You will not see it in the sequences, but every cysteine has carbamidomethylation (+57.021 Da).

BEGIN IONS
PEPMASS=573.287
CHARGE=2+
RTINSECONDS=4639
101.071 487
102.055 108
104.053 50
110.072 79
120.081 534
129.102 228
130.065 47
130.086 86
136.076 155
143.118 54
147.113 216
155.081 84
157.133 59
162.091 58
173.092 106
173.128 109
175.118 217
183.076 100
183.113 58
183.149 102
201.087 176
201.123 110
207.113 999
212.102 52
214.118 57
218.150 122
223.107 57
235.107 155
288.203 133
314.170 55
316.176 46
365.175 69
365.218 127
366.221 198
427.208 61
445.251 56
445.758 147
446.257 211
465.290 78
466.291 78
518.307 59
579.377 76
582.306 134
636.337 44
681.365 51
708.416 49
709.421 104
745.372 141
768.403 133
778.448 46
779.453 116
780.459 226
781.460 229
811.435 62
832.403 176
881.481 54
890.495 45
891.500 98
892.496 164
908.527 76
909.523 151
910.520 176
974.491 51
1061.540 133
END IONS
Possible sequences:
1) EALSYFM(ox)IR	almost certain
Calculated monoisotopic mass: 1144.5587 Da
Explained intensity: 27%
Cleavages seen: 6 of 8
Residues the ladder does not order: E1-A2, F6-M7
Peaks accounted for: {"a1+": 102.055, "imm(M)": 104.053, "imm(F)": 120.081, "imm(Y)": 136.076, "a2+": 173.092, "y1+": 175.118, "b2-H2O+": 183.076, "b2+": 201.087, "y2+": 288.203, "b3+": 314.170, "y4-CH4SO+": 518.307, "y4+": 582.306, "y5+": 745.372, "y6-CH4SO+": 768.403, "y6+": 832.403, "y7-CH4SO+": 881.481}

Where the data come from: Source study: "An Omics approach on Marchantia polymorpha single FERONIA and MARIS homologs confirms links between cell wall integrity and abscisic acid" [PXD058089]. The sample was prepared from Marchantia polymorpha. Experimental condition: run type: fraction series; material: thallus with rhizoids; pooled conditions: Tak-1, Tak-2, Mpfer-1, Mpmri-1; extract: strong cation exchange fractionation; fraction: SCX fraction 8. The digest was prepared with trypsin. Run on Q Exactive Plus, fragmented with HCD.